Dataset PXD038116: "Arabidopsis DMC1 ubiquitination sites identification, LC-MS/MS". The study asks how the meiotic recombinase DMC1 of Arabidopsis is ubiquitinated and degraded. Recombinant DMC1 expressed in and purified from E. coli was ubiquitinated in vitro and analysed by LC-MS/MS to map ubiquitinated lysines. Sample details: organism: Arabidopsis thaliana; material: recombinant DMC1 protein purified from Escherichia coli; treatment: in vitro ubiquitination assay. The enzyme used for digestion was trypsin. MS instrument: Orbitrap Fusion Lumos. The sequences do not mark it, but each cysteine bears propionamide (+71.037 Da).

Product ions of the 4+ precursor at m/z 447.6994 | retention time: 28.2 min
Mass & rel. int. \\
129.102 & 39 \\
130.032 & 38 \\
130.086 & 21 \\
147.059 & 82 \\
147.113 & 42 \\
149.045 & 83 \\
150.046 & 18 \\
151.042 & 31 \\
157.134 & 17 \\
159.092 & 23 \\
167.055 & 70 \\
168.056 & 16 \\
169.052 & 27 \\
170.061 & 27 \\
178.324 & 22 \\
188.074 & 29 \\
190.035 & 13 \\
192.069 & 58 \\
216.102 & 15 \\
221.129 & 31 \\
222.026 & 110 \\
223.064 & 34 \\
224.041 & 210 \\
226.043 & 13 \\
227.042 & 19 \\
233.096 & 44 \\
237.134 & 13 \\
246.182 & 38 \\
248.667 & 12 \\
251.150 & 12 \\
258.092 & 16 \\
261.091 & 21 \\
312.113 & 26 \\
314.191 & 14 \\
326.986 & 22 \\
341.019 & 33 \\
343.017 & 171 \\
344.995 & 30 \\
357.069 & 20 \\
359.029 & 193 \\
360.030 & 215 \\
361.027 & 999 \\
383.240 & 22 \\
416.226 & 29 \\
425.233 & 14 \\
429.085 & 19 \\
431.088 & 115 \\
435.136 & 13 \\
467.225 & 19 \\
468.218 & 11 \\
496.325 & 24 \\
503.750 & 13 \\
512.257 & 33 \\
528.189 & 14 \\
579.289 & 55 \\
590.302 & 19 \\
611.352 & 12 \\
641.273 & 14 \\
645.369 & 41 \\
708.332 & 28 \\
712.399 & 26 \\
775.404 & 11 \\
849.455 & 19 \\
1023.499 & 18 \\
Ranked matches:
- MECCGVCHTDLHVK, fairly high
Calculated monoisotopic mass: 1786.7623 Da
Error: +3.5 ppm
Share of listed intensity explained: 13%
Observed mass: 1786.768 Da
Residues whose order the peaks leave open: M1-E2, G5-V6
Peaks accounted for: 129.10 (y1-H2O), 130.09 (y1-NH3), 147.11 (y1), 233.10 (a2), 246.18 (y2), 248.67 (y4^2), 261.09 (b2), 383.24 (y3), 416.23 (y7-H2O^2), 425.23 (y7^2), 435.14 (b3), 496.33 (y4), 512.26 (y8^2), 590.30 (y10^2), 611.35 (y5), 712.40 (y6), 849.46 (y7), 1023.50 (y8)